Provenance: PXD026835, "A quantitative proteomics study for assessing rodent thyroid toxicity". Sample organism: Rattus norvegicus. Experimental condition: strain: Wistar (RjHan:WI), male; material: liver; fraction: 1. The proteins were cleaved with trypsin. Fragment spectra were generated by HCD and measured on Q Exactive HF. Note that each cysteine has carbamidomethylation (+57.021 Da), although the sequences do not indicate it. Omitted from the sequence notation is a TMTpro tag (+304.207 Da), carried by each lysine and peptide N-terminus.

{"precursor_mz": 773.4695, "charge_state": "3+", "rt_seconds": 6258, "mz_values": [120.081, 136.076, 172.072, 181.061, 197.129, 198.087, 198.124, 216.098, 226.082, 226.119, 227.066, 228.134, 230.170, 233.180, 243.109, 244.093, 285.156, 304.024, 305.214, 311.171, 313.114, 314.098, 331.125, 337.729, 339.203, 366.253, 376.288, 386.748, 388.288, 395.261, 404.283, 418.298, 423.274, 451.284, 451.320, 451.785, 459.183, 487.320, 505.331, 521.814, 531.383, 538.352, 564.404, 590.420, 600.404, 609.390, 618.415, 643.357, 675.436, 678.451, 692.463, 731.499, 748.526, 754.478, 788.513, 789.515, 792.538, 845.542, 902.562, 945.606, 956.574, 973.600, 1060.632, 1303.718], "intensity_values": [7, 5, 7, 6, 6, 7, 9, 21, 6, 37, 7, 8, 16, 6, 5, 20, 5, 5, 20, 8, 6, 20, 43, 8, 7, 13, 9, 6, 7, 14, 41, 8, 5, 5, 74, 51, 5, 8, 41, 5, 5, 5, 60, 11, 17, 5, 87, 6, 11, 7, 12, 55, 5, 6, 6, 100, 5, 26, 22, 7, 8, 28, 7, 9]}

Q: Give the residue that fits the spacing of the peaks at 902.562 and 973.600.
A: The separation is 71.038, consistent with alanine (A) at residue mass 71.037.

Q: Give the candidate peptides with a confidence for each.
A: VTILNGASQDLIPQLK
Confidence in the match: confident, 99%

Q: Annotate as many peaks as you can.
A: {"172.072": "NG internal", "198.087": "SQ-18 internal", "198.124": "PQ-28 internal", "216.098": "SQ internal", "226.119": "PQ internal", "228.134": "LN internal", "243.109": "NGA internal", "244.093": "QD internal", "285.156": "LNG internal", "305.214": "intact tag", "313.114": "SQD-18 internal", "331.125": "SQD internal", "339.203": "IPQ internal", "376.288": "a1", "386.748": "y4-17^2", "395.261": "y4^2", "404.283": "b1", "451.320": "y1", "487.320": "b2-18", "505.331": "b2", "564.404": "y2", "590.420": "a3", "600.404": "b3-18", "618.415": "b3", "675.436": "y3-17", "692.463": "y3", "731.499": "b4", "789.515": "y4", "845.542": "b5", "902.562": "b6", "945.606": "a7", "956.574": "b7-17", "973.600": "b7", "1060.632": "b8", "1303.718": "b10"}